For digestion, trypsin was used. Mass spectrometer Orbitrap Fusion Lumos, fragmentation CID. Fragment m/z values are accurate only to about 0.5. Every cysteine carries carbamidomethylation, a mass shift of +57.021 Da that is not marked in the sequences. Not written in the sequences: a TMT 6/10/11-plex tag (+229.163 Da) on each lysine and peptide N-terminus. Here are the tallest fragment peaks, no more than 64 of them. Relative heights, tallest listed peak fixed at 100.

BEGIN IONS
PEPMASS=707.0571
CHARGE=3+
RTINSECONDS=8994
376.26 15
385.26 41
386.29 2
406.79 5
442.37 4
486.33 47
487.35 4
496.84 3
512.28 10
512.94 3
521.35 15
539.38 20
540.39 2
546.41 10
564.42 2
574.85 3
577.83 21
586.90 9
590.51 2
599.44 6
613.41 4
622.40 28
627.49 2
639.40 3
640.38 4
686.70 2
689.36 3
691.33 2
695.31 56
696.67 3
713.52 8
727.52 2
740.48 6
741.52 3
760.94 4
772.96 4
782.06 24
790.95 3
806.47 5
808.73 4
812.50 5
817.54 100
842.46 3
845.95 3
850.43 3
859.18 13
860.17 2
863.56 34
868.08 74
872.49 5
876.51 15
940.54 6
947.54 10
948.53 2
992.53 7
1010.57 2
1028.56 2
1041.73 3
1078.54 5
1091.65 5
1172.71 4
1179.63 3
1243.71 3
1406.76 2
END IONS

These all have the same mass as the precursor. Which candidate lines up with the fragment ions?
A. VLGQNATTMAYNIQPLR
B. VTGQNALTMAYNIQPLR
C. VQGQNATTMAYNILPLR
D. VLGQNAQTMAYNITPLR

D fits best.

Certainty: 99%
Peak identities: {"b13++": 817.54, "b14++": 868.08, "y4": 486.33, "y3": 385.26, "b10++": 622.40, "b9-H2O++": 577.83, "b8++": 521.35, "y7": 876.51, "b14-H2O++": 859.18, "b8-H2O++": 512.28, "y8": 947.54, "b9++": 586.90, "y6": 713.52, "y5": 599.44, "b7": 940.54, "y9": 1078.54, "b6": 812.50, "b10-H2O++": 613.41, "y4 isotope": 487.35, "b12++": 760.94, "b9": 1172.71, "b2": 442.37, "b8": 1041.73, "y10": 1179.63, "b10": 1243.71, "b11": 1406.76, "y10++": 590.51, "y3 isotope": 386.29, "y8 isotope": 948.53, "b4": 627.49}